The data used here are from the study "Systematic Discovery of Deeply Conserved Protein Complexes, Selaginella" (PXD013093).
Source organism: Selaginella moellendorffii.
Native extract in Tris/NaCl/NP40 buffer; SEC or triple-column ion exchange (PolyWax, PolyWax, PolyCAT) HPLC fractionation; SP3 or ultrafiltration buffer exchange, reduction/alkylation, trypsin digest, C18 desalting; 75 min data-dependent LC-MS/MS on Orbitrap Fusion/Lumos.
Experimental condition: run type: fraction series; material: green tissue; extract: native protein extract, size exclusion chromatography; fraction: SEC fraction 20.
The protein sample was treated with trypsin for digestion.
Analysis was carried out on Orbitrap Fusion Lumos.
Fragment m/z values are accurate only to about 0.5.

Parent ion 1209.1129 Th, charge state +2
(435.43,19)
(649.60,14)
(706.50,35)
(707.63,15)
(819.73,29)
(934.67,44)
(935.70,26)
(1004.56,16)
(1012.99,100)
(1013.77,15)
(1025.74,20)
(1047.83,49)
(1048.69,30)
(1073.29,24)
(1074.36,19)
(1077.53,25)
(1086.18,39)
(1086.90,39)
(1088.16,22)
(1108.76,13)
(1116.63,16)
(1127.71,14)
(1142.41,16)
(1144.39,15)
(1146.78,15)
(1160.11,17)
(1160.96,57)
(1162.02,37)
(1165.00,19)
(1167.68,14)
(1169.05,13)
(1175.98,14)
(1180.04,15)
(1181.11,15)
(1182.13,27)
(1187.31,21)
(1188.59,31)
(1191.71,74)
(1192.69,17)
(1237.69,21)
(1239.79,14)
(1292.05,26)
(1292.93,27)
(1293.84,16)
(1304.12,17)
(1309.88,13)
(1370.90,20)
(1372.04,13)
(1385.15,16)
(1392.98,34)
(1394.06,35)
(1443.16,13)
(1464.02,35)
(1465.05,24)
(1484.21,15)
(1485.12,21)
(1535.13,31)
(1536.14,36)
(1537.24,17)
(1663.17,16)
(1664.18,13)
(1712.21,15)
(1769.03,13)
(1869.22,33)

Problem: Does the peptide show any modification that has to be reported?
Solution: No, nothing to report.

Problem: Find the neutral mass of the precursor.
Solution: The expression (m/z − 1.00728) × 2 evaluates to 2416.211 Da.

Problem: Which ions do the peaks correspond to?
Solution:
435.43  y3
649.60  y5
706.50  y6
707.63  y6+i
819.73  y7
934.67  y8
935.70  y8+i
1012.99  y18^2
1025.74  b9
1047.83  y9
1048.69  y9+i
1086.18  y19^2
1108.76  b10-18
1160.96  y10
1162.02  y10+i
1239.79  b11-18
1292.05  y11
1292.93  y11+i
1370.90  b12
1372.04  b12+i
1392.98  y12
1394.06  y12+i
1464.02  y13
1465.05  y13+i
1535.13  y14
1536.14  y14+i
1663.17  y15
1664.18  y15+i
1712.21  b15
1769.03  b16

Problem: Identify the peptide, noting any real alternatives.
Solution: VFFPYTQAATMLLDLGVDPYR, probability 99%

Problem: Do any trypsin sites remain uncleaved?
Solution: None were missed.

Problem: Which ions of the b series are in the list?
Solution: b9, b12, b15 and b16.

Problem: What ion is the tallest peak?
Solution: The peak at m/z 1012.99 is the ion y18^2, which here means the last 18 residues (PYTQAATMLLDLGVDPYR), charge 2+.

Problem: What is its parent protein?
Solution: Uncharacterized protein (SELMODRAFT_176660, D8S3X4), residues 497 to 517.